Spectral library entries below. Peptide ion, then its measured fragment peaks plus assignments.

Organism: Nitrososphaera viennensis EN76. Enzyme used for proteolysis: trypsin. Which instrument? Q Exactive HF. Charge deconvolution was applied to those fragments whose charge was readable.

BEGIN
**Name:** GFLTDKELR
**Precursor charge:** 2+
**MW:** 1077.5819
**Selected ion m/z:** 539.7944
Peak m/z	Height [%]	Annotation
84.081	28	immonium K-NH3
86.097	100	immonium L/I
102.055	12	immonium E
120.081	21	immonium F
127.087	21
129.102	48
130.086	20
147.113	39
155.081	16
156.065	12
158.964	38
175.119	13	y1
177.102	41	a2
191.085	97
205.097	21	b2
219.080	74
246.181	19
256.093	14
284.124	30
288.203	11	y2
301.057	31
348.122	54
359.264	11
403.851	50
446.298	14
517.334	31
545.340	16	y4
618.381	77
660.365	24	y5
731.465	71
761.415	66	y6
842.496	12
860.509	59
874.497	49	y7
931.544	25
941.530	64
996.570	13
1014.583	71
1033.417	12
1078.588	38	precursor
END
Estimated confidence: 90%

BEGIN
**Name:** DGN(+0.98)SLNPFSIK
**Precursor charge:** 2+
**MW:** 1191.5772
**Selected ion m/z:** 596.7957
Peak m/z	Height [%]	Annotation
84.081	6	immonium K-NH3
86.097	53	immonium L/I
87.056	6	immonium N
88.040	12	a1
91.058	13
120.081	7	immonium F
127.050	13
129.102	21	y1-H2O
130.086	7	y1-NH3
145.061	16	a2
147.113	20	y1
158.964	21
173.056	23	b2
175.071	19
189.049	11
241.092	6
245.128	7	internal PF
260.196	6	y2
286.010	5
287.006	7
299.060	9
301.058	7
314.149	5	internal PFS-H2O
332.160	9	internal PFS
347.228	18	y3
355.069	6
356.070	12
357.065	43
357.102	11	b4-H2O
375.114	6	b4
376.899	9
424.180	11
442.192	9
494.296	6	y4
573.336	6	y5-H2O
591.350	100	y5
705.392	52	y6
818.476	39	y7
905.503	16	y8
1020.535	11	y9
END
Estimated confidence: 99%

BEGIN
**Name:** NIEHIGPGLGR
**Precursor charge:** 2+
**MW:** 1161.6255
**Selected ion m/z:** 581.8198
Peak m/z	Height [%]	Annotation
84.081	10
86.097	39	immonium L/I
110.072	21	immonium H
129.102	12
136.076	9
147.113	9
158.964	11
173.128	23
175.119	15	y1
183.149	18
200.139	41	a2
211.144	9
228.134	15	b2
267.108	11	internal EH
357.176	13	b3
494.236	33	b4
499.298	17	y5
526.700	8
535.707	11
540.709	12
550.713	11
556.319	98	y6
604.288	9
607.317	8	b5
669.404	48	y7
687.324	16
720.364	18
751.320	12
806.462	60	y8
897.461	38
917.492	11	y9-H2O
935.505	51	y9
961.458	35
1058.573	11
1060.434	8
1078.439	12
1118.437	20
1145.602	15
1161.622	100
1542.745	10
END
Estimated confidence: 99%